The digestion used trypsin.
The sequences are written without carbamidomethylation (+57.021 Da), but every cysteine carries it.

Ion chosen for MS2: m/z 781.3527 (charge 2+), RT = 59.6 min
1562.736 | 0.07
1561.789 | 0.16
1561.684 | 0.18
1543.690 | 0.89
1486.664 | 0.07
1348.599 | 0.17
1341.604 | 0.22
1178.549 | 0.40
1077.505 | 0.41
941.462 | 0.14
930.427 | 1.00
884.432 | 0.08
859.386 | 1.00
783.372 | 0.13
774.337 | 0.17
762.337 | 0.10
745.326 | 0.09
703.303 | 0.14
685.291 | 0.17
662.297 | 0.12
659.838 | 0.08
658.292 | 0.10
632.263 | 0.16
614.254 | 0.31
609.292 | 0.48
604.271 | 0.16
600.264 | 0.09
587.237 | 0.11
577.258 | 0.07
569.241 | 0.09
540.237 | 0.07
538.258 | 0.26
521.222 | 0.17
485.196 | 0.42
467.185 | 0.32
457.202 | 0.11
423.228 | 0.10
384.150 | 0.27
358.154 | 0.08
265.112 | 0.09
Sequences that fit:
1) GYYTFASYADTFR (0.99)
Mods: none | Chemical formula: C74H96N16O22 | Theoretical neutral mass: 1560.6885 Da | Intensity explained: 70% | Bond coverage: 8 of 12 | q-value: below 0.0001
Fragment ions:
| m/z | ion |
|---|---|
| 423.228 | y3+ |
| 538.258 | y4+ |
| 609.292 | y5+ |
| 859.386 | y7+ |
| 930.427 | y8+ |
| 1077.505 | y9+ |
| 1178.549 | y10+ |
| 1341.604 | y11+ |
| 384.150 | b3+ |
| 485.196 | b4+ |
| 632.263 | b5+ |
| 703.303 | b6+ |
| 521.222 | y4-NH3+ |
| 457.202 | y8-NH3++ |
| 662.297 | y11-H2O++ |
| 1486.664 | y12-H2O+ |
| 467.185 | b4-H2O+ |
| 614.254 | b5-H2O+ |
| 685.291 | b6-H2O+ |
| 604.271 | a5+ |
| 1561.684 | prec+ |